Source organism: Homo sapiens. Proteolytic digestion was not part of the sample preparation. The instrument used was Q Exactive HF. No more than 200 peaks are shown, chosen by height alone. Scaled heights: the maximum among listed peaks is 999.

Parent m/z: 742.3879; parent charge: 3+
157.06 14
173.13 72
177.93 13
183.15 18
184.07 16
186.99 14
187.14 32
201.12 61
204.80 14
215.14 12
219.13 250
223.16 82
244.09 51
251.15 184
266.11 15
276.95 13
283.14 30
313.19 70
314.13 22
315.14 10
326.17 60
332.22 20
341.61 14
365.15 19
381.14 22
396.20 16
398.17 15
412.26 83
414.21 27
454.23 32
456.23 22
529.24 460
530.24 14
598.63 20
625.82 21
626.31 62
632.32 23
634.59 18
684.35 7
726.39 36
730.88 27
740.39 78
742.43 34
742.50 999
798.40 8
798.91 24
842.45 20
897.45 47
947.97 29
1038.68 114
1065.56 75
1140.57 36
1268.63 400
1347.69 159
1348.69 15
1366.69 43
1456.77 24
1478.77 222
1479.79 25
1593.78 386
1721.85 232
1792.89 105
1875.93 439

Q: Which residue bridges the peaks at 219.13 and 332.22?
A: A residue mass of 113.08, that of leucine or isoleucine (L/I), matches the observed gap of 113.09.

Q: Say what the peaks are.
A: 219.13 y2 +SL, 332.22 y3 +I, 251.15 b2 +HL, 414.21 b3 +Y, 529.24 b4 +D, 1140.57 b10, 1268.63 b11 +Q, 1478.77 b13 +PL, 1593.78 b14 +D, 1721.85 b15 +Q, 1792.89 b16 +A, 201.12 y2-18, 396.20 b3-18, 730.88 b13-18^2+, 1875.93 b17-18, 223.16 a2, 187.14 int(TI-28), 215.14 int(TI), 244.09 int(DQ), 326.17 int(PLD), 454.23 int(DQPL), 626.31 int(PLDQAT), 530.24 b4 M+1

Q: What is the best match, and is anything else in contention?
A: HLYDPKLGTDQPLDQATISL (prob. 0.99)

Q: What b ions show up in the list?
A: b2, b3, b4, b10, b11, b13, b14, b15 and b16.

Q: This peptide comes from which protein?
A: Calponin-1 (CNN1, P51911), residues 187 to 206.

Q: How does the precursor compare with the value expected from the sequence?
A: The calculated m/z equals 742.3865; accordingly, the error equals +1.9 ppm.

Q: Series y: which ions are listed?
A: y2 and y3.